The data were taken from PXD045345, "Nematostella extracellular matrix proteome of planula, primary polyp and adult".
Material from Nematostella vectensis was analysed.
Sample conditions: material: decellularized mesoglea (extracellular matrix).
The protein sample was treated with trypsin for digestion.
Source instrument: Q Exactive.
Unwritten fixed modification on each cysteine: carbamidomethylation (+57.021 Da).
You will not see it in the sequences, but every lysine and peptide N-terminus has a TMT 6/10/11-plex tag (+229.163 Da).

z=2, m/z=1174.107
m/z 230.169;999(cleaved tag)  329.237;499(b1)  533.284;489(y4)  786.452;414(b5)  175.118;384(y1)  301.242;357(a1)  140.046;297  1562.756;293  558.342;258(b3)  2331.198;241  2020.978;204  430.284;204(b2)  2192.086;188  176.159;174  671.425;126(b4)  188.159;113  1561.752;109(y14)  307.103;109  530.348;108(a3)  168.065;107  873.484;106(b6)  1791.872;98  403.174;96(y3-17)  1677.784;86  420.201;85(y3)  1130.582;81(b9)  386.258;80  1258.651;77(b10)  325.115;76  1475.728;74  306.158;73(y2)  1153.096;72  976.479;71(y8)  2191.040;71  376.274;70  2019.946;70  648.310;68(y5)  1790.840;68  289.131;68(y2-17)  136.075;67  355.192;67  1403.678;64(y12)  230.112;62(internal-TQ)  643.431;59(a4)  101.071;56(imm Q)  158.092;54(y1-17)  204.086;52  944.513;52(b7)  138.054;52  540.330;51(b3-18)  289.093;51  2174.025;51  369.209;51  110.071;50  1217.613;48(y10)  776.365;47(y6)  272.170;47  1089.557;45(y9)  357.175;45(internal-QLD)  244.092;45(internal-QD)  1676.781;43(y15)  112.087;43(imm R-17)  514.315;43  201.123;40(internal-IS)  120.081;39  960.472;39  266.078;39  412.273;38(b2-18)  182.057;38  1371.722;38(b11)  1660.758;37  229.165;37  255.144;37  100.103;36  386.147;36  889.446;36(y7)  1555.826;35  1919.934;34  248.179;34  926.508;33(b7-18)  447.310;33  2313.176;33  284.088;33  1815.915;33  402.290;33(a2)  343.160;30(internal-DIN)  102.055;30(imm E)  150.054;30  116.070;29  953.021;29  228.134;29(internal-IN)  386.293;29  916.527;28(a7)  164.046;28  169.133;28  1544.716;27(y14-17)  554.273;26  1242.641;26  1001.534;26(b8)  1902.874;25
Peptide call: VTQLDSAGEQISLQDINMR
Match probability: 99%
Modifications: only the fixed ones
Formula: C95[13C]4H168N27[15N]O35S
Intensity explained: 60%
Backbone bonds with an ion: 18 of 18
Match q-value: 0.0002
Protein match: Wiskott-Aldrich syndrome protein family member (NEMVEDRAFT_v1g129274, A7SRY9)
Location: 80-98
Protein's organism: Nematostella vectensis
Order not fixed by the main ion series: none